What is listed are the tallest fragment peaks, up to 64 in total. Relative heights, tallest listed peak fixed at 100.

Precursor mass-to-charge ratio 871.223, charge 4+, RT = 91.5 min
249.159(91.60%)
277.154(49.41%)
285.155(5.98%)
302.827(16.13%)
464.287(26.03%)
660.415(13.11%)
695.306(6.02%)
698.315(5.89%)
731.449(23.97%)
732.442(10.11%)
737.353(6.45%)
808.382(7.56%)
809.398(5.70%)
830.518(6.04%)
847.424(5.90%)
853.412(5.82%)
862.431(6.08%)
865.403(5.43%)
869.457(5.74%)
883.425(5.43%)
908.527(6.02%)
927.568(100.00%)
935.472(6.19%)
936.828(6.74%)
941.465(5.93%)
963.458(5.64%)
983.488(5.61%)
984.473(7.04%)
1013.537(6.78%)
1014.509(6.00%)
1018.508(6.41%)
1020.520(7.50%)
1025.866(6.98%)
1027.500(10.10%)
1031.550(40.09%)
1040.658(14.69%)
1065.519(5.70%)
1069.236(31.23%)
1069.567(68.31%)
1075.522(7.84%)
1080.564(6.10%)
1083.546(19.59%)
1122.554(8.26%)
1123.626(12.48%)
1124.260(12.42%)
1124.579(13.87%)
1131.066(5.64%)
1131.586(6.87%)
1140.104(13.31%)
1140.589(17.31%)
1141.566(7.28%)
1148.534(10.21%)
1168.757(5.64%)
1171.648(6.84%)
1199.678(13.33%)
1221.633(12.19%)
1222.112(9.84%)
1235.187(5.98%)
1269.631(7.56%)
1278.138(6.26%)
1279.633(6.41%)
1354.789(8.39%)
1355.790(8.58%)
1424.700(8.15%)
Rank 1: LYIGNLSDHAGPADLESVFKDAKIPVAGPFLVK (prob. 90%)
Modifications: none
Formula: C162H253N39O46
Backbone bonds with an ion: 15 of 32
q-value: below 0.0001
Protein: Insulin-like growth factor 2 mRNA-binding protein 3 (Igf2bp3, Q9CPN8)
Protein's organism: Mus musculus
Measured neutral mass: 3480.863 Da
Order not fixed by the main ion series: L1-Y2, G4-L6, S7-H9, P12-D14, L15-E16, S17-K20, D21-A22, G28-K33
Fragment assignments:
a2 249.159
b2 277.154
int(IGN) 285.155
y9^2 464.287
y6 660.415
y7 731.449
y8 830.518
y17^2 908.527
y9 927.568
y27^3 936.828
y30^3 1031.550
y10 1040.658
y31^3 1069.236
y31^3 M+1 1069.567
b11 1141.566
y11 1168.757
y23^2 1199.678
b23^2 1221.633
y24^2 1235.187
b24-NH3^2 1269.631
b24^2 1278.138
y13 1354.789
y13 M+1 1355.790
b14 1424.700

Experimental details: The sample material stems from Mus musculus. Recorded for this sample: strain: NRAS-mutated mouse melanoma cells; material: cultured melanoma cells; medium: HAM F-12 with 10% fetal bovine serum; extract: anti-ARAF immunoprecipitation, on-bead tryptic digest. Proteolysis: trypsin. Mass spectrometer Q Exactive HF-X, fragmentation HCD.